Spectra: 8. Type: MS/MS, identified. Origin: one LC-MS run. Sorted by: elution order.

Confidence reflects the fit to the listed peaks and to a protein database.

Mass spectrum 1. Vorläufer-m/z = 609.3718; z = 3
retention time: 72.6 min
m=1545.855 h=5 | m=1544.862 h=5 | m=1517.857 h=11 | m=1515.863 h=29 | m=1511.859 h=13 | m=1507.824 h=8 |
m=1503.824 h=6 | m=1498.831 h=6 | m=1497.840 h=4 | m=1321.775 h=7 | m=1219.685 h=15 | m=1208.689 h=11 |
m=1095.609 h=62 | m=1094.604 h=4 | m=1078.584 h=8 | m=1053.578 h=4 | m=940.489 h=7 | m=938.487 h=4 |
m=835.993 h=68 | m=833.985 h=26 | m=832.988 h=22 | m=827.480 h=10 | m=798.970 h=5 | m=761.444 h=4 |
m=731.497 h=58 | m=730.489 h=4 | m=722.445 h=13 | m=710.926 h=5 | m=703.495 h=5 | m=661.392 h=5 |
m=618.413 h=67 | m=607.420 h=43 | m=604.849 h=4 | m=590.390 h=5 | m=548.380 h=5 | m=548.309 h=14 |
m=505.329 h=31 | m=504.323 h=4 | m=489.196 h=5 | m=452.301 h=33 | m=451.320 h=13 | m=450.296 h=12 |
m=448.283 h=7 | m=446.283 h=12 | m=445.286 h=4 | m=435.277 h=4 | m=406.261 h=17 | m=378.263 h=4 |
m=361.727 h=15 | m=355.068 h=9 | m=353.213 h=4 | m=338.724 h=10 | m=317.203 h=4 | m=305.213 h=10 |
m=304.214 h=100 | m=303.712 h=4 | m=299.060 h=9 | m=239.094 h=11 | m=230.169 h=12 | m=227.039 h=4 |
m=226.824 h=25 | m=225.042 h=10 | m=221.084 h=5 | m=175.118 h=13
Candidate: [+304.2071]-TVLIPFEN[+0.9840]K[+304.2071]R [secure, 99%]
Explained peaks: 175.12 = y1, 304.21 = y2²⁺, 305.21 = intact tag, 353.21 = y3-NH3²⁺, 361.73 = y3²⁺, 378.26 = a1, 406.26 = b1, 489.20 = PFEN[+0.9840] internal, 505.33 = b2, 548.31 = y6²⁺, 590.39 = y2-NH3, 604.85 = y7²⁺, 607.42 = y2, 618.41 = b3, 661.39 = y8²⁺, 710.93 = y9²⁺, 722.45 = y3, 731.50 = b4, 1078.58 = y6-NH3, 1095.61 = y6, 1208.69 = y7, 1219.69 = b8, 1321.78 = y8

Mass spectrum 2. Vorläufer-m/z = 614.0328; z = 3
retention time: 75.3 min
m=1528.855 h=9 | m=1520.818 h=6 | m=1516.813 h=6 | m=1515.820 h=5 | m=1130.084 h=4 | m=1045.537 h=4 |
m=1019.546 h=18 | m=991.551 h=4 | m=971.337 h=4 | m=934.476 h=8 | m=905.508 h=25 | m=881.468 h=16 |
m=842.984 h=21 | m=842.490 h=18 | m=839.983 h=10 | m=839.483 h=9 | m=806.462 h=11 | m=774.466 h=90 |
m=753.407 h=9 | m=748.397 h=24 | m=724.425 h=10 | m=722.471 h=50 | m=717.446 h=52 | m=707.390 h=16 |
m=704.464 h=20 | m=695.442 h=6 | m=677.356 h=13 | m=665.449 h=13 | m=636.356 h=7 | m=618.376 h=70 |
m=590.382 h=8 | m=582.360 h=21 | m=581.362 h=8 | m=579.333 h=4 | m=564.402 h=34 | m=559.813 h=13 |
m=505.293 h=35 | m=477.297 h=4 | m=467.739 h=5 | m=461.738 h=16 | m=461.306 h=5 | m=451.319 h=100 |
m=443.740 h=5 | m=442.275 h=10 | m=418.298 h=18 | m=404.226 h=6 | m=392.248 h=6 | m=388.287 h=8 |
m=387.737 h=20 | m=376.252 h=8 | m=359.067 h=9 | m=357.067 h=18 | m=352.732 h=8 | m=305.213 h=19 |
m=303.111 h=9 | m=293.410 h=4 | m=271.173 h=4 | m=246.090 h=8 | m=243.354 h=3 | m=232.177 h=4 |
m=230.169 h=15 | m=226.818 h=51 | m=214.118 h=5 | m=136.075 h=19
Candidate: [+304.2071]-AQ[+0.9840]IVGMNVGTLK[+304.2071] [secure, 99%]
Explained peaks: 214.12 = NV internal, 246.09 = MN internal, 303.11 = GMN internal, 305.21 = intact tag, 352.73 = y4-H2O²⁺, 376.25 = b1, 451.32 = y1, 477.30 = a2, 505.29 = b2, 564.40 = y2, 590.38 = a3, 618.38 = b3, 665.45 = y3, 704.46 = y4-H2O, 717.45 = b4, 722.47 = y4, 774.47 = b5, 905.51 = b6, 991.55 = a7, 1019.55 = b7

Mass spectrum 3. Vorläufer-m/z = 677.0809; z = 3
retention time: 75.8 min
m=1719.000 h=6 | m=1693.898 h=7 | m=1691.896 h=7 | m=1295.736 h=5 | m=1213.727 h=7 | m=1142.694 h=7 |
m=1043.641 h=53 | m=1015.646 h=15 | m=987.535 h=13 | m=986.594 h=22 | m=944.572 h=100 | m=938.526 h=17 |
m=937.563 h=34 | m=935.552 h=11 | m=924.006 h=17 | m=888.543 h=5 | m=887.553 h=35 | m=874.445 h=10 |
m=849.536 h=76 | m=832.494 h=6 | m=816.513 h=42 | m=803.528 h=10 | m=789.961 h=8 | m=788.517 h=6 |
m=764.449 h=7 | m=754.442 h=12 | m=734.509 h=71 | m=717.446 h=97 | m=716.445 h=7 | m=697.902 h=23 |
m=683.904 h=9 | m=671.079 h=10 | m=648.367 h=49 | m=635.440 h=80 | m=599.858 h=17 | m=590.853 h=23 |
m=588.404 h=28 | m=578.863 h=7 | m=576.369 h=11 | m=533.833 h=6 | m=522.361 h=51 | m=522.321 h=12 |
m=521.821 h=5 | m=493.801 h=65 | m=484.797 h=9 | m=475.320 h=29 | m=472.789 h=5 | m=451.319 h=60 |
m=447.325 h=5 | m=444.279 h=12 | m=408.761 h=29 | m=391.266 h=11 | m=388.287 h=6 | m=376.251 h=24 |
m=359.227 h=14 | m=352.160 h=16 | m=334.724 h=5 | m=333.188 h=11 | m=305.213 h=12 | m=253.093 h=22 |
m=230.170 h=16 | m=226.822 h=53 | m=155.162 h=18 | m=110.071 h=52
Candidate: [+304.2071]-AVLEVAGVHN[+0.9840]VLAK[+304.2071] [secure, 99%]
Explained peaks: 110.07 = imm H, 253.09 = HN[+0.9840] internal, 305.21 = intact tag, 352.16 = VHN[+0.9840] internal, 376.25 = b1, 447.33 = a2, 451.32 = y1, 475.32 = b2, 493.80 = y6²⁺, 522.36 = y2, 588.40 = b3, 590.85 = b9²⁺, 635.44 = y3, 648.37 = b10²⁺, 671.08 = precursor-H2O³⁺, 697.90 = b11²⁺, 717.45 = b4, 734.51 = y4, 754.44 = b12²⁺, 788.52 = a5, 789.96 = b13²⁺, 816.51 = b5, 849.54 = y5, 887.55 = b6, 944.57 = b7, 986.59 = y6, 1015.65 = a8, 1043.64 = b8, 1142.69 = y8, 1213.73 = y9, 1295.74 = b10

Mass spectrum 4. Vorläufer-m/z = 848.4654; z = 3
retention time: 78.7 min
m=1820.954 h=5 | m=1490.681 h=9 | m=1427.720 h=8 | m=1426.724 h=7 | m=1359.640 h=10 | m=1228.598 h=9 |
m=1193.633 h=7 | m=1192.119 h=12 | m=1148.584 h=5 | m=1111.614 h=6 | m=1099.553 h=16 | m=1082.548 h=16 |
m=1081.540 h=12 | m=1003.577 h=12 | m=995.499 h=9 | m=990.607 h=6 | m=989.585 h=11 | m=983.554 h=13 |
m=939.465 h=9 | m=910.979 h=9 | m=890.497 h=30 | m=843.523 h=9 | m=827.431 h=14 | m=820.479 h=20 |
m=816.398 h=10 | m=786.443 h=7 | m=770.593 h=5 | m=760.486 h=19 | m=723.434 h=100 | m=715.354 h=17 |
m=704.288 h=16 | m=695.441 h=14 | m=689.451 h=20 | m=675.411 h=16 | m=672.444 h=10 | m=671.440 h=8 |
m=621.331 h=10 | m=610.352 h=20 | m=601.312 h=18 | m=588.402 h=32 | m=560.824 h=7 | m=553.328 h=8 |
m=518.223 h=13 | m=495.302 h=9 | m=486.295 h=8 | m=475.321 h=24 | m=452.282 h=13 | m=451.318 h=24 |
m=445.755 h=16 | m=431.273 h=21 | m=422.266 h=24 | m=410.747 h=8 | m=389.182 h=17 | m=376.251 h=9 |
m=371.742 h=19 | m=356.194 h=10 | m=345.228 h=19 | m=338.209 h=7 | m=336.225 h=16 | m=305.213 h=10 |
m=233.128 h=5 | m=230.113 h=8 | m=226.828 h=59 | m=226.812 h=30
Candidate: [+304.2071]-FTGLPYQEADLLSQSHK[+304.2071] isolated at M+1 [secure, 99%]
Explained peaks: 305.21 = intact tag, 338.21 = y3²⁺, 389.18 = PYQ internal, 445.76 = y5²⁺, 451.32 = y1, 452.28 = b1, 518.22 = PYQE internal, 553.33 = b2, 610.35 = b3, 675.41 = y3, 695.44 = a4, 704.29 = PYQEAD internal, 723.43 = b4, 786.44 = y4-NH3, 820.48 = b5, 890.50 = y5, 983.55 = b6, 1003.58 = y6, 1111.61 = b7, 1426.72 = b10, 1427.72 = b10 M+1

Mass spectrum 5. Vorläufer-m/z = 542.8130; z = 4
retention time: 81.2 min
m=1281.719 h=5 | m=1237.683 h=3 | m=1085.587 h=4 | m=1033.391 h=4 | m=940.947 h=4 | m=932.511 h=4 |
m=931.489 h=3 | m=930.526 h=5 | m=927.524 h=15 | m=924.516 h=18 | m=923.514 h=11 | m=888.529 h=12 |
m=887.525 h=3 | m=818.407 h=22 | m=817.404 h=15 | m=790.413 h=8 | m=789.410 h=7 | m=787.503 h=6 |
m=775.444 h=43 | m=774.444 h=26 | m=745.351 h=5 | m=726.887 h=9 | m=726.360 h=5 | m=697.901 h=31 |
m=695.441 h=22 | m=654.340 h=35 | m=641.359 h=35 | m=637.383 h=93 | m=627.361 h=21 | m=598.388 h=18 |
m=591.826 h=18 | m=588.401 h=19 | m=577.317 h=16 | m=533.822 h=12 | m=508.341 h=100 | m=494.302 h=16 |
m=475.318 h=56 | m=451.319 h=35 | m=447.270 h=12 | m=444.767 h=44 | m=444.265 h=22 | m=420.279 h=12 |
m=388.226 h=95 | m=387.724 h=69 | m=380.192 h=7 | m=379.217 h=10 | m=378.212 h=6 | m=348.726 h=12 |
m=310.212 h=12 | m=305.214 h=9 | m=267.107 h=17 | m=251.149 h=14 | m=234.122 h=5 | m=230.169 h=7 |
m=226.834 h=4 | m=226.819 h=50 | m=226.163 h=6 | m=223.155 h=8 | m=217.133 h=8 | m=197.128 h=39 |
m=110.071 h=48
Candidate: [+304.2071]-LGIQAFEPVLHEGK[+304.2071] with a sodium ion in place of a proton (+21.982 Da) (unlocalised) [probable, 90%]
Explained peaks: 110.07 = imm H, 197.13 = PV internal, 223.16 = LH-CO internal, 226.16 = y1²⁺, 251.15 = LH internal, 267.11 = HE internal, 305.21 = intact tag, 310.21 = PVL internal, 380.19 = LHE internal, 387.72 = y4²⁺, 444.27 = y5²⁺, 447.27 = PVLH internal, 451.32 = y1, 475.32 = b2, 508.34 = y2, 588.40 = b3, 637.38 = y3, 726.89 = y10²⁺, 774.44 = y4, 787.50 = b5, 887.53 = y5, 1085.59 = b7, 1281.72 = b9

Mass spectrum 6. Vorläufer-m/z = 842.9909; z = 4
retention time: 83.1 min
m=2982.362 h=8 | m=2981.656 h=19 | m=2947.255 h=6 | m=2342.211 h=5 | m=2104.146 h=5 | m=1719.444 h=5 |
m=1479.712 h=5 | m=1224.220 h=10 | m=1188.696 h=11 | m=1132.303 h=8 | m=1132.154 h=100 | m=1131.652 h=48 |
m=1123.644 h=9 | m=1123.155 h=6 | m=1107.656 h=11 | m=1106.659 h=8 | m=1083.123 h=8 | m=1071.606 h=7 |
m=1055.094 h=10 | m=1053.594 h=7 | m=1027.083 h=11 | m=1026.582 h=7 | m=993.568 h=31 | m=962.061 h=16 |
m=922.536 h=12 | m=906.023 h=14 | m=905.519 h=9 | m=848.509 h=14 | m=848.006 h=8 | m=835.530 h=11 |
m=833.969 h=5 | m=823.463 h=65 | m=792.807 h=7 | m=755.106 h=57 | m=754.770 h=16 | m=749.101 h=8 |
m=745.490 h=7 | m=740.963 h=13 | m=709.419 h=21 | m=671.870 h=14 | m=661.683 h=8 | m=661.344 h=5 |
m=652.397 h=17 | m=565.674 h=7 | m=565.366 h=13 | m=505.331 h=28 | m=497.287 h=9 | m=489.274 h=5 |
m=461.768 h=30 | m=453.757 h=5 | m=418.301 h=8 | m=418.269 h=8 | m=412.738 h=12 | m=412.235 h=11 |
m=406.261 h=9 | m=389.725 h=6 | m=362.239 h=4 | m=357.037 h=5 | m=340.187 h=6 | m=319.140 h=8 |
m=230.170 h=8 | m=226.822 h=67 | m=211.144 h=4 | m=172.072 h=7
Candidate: [+304.2071]-TVFGNVALPLELDNTPK[+304.2071]DEVK[+304.2071]R isolated at M+1 [secure, 99%]
Explained peaks: 319.14 = FGN internal, 340.19 = PLE internal, 406.26 = b1, 418.27 = y4²⁺, 505.33 = b2, 565.67 = y9³⁺, 652.40 = b3, 709.42 = b4, 754.77 = y14³⁺, 755.11 = y14³⁺ M+1, 823.46 = b5, 835.53 = y4, 848.01 = y9²⁺, 848.51 = y9²⁺ M+1, 905.52 = y10²⁺, 906.02 = y10²⁺ M+1, 922.54 = b6, 962.06 = y11²⁺, 993.57 = b7, 1026.58 = y12²⁺, 1027.08 = y12²⁺ M+1, 1083.12 = y13²⁺, 1106.66 = b8, 1107.66 = b8 M+1, 1131.65 = y14²⁺, 1132.15 = y14²⁺ M+1

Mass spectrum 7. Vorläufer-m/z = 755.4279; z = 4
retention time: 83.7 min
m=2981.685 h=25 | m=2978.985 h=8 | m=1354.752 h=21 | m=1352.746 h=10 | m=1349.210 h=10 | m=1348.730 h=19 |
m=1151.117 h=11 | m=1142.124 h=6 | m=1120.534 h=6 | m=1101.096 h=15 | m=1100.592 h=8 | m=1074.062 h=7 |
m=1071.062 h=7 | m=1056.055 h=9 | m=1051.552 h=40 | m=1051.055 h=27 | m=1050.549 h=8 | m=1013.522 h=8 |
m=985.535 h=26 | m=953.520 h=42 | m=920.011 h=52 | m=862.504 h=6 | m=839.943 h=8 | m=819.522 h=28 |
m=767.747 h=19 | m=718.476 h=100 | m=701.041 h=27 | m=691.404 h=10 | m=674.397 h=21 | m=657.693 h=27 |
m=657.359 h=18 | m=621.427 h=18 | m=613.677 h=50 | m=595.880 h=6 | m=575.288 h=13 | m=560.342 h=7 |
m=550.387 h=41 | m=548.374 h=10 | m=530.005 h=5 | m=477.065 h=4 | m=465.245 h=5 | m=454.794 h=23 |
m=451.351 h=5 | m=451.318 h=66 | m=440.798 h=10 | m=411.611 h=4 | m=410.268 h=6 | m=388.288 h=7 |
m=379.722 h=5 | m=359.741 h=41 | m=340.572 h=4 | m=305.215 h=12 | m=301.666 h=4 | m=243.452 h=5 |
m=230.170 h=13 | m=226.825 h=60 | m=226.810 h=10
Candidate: [+304.2071]-GNK[+304.2071]PNVELIQDMMVTPAVK[+304.2071] + a sodium ion in place of a proton (+21.982 Da) (site open) [probable, 90%]
Explained peaks: 305.22 = intact tag, 359.74 = y4²⁺, 410.27 = y5²⁺, 451.32 = y1, 454.79 = b3²⁺, 550.39 = y2, 560.34 = b5²⁺, 621.43 = y3, 674.40 = b7²⁺, 718.48 = y4, 819.52 = y5, 920.01 = b11²⁺, 985.54 = b12²⁺, 1051.06 = b13²⁺, 1051.55 = b13²⁺ M+1, 1056.06 = y16²⁺, 1100.59 = b14²⁺, 1101.10 = b14²⁺ M+1, 1142.12 = b15-H2O²⁺, 1151.12 = b15²⁺

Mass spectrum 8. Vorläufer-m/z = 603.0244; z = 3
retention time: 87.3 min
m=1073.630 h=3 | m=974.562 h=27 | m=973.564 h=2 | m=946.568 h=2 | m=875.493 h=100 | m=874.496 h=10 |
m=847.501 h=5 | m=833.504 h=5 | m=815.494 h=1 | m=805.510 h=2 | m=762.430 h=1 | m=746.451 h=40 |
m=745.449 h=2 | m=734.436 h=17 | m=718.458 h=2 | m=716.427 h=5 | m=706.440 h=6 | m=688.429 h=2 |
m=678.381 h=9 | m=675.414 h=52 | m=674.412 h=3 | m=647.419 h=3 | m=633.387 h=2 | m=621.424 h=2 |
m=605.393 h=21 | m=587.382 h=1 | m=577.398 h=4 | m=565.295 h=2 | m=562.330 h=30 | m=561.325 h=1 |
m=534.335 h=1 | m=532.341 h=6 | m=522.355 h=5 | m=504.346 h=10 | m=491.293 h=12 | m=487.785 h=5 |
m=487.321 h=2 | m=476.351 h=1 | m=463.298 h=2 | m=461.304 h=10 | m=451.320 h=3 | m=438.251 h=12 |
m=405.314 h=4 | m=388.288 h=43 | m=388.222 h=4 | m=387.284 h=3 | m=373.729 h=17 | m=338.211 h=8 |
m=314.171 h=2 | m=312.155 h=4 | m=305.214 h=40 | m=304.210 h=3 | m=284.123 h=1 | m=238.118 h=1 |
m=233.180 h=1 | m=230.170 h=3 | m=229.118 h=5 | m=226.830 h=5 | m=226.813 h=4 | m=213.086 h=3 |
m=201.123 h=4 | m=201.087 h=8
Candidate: [+304.2071]-WALAEVVET[-18.0106]AK[+304.2071] [probable, 90%]
Explained peaks: 201.09 = AE internal, 201.12 = EV-CO internal, 213.09 = ET[-18.0106] internal, 229.12 = EV internal, 284.12 = ET[-18.0106]A internal, 305.21 = intact tag, 312.16 = VET[-18.0106] internal, 314.17 = LAE internal, 451.32 = y1, 463.30 = a1, 491.29 = b1, 504.35 = y2-H2O, 522.36 = y2, 534.34 = a2, 562.33 = b2, 587.38 = y3-H2O, 605.39 = y3, 647.42 = a3, 675.41 = b3, 716.43 = y4-H2O, 718.46 = a4, 734.44 = y4, 746.45 = b4, 815.49 = y5-H2O, 833.50 = y5, 847.50 = a5, 875.49 = b5, 946.57 = a6, 974.56 = b6, 1073.63 = b7

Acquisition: The digestion used trypsin. Recorded on Orbitrap Fusion Lumos.